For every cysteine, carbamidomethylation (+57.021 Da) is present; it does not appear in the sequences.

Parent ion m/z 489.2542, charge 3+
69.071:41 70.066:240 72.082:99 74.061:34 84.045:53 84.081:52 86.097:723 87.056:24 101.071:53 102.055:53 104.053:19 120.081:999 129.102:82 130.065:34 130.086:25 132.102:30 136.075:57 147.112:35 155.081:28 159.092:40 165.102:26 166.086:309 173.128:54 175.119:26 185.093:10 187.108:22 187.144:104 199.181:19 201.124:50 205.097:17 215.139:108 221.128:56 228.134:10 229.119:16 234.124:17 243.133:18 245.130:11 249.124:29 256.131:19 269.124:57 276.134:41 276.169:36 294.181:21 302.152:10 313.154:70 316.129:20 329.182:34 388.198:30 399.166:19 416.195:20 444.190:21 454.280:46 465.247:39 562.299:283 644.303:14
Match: TVQWEFIPGNFK, probability 0.99
Elemental formula: C71H100N16O18
Mass error: +0.4 ppm
Bond coverage: 7 of 11
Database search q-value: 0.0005
Measured neutral mass: 1464.741 Da
Marked peaks: Imm-P at 70.066 | Imm-V at 72.082 | y1 2+ at 74.061 | Imm-E-H2O at 84.045 | Imm-K-NH3 at 84.081 | Imm-L/I at 86.097 | Imm-N at 87.056 | Imm-Q at 101.071 | Imm-E at 102.055 | Imm-F at 120.081 | y1-H2O at 129.102 | y1-NH3 at 130.086 | y1 at 147.112 | internal-PG at 155.081 | Imm-W at 159.092 | a2 at 173.128 | b2 at 201.124 | internal-VQ at 228.134 | internal-PGN at 269.124 | y2-H2O at 276.169 | y2 at 294.181 | internal-WE at 316.129 | b3 at 329.182 | internal-PGNF at 416.195 | internal-QWE at 444.190 | y4 at 465.247 | y5 at 562.299 | b5 at 644.303

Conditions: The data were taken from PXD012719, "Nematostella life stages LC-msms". The sample was obtained from Nematostella vectensis. Digest: trypsin. The peptides were measured on Q Exactive. The software merged each recognised isotope cluster into one peak at charge 1.